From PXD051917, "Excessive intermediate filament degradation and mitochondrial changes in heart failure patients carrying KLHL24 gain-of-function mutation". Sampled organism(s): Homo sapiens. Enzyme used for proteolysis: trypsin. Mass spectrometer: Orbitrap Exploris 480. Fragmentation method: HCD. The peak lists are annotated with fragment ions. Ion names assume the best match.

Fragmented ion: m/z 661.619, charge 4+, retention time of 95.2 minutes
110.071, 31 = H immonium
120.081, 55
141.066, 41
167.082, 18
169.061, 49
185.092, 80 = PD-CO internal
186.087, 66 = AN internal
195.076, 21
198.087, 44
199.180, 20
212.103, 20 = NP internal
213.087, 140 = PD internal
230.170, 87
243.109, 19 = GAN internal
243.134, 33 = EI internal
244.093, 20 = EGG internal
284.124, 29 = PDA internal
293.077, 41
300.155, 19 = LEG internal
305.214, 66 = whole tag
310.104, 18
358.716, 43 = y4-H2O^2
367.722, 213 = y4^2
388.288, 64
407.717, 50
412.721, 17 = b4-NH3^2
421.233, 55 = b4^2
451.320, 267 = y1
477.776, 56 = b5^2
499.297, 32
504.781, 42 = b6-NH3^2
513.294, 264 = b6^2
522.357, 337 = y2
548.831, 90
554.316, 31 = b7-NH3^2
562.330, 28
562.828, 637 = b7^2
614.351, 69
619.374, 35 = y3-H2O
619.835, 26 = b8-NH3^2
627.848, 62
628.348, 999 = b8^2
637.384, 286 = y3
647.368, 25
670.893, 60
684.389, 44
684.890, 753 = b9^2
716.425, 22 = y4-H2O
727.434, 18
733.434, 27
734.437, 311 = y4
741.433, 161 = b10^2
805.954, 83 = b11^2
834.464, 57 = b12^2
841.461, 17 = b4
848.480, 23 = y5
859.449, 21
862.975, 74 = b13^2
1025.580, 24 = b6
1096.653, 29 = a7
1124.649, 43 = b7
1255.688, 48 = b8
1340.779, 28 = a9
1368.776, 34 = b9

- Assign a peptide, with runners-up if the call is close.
  1. [+304.2071]-NRHEIAVMLLEGGANPDAK[+304.2071] [almost certain]

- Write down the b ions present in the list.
  b4, b5, b6, b7, b8, b9, b10, b11, b12 and b13.

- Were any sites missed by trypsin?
  1 (after R2).

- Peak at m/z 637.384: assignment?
  The ion observed at m/z 637.384 is y3. It represents the last 3 residues (DAK), charge 1+.